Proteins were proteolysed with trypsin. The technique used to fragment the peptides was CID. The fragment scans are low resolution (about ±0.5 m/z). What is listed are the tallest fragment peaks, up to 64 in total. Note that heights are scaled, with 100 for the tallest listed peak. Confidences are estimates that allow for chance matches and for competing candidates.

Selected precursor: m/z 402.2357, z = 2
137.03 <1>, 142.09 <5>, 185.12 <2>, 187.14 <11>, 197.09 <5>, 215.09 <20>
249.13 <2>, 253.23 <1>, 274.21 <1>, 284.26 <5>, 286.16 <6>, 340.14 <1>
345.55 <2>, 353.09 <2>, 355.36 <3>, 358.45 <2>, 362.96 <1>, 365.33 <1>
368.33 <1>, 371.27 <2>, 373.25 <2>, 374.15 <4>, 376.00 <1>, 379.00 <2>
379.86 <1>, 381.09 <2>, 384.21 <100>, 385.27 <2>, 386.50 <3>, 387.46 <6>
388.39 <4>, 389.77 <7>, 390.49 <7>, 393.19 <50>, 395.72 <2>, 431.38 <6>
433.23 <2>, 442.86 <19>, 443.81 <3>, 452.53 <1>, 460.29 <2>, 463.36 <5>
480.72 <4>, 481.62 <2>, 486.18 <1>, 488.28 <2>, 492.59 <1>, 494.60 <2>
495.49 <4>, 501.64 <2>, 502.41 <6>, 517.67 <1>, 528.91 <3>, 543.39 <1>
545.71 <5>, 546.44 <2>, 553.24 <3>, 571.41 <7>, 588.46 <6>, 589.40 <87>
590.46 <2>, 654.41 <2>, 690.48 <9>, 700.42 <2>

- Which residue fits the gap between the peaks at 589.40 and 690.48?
  Observed difference: 101.08. Matching residue: threonine (T). Residue mass: 101.05.

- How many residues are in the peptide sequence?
  Peptide length = 7 residues.

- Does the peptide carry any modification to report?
  Yes. Reportable: a heavy SILAC label on R7.

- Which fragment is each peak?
  y3 +FVR(+10)	431.38
y5 +SA	589.40
y6 +T	690.48
b2 +IT	215.09
b4 +SA	373.25
y5-H2O	571.41
b4-H2O	355.36
a2	187.14
precursor-H2O 2+	393.19
y5 isotope	590.46

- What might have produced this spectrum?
  #1 ITSAFVR(+10) | very high, 99%

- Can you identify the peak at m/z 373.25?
  Ion: b4. m/z: 373.25. Corresponds to the first 4 residues (ITSA), charge 1+.

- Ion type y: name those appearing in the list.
  y3, y5 and y6.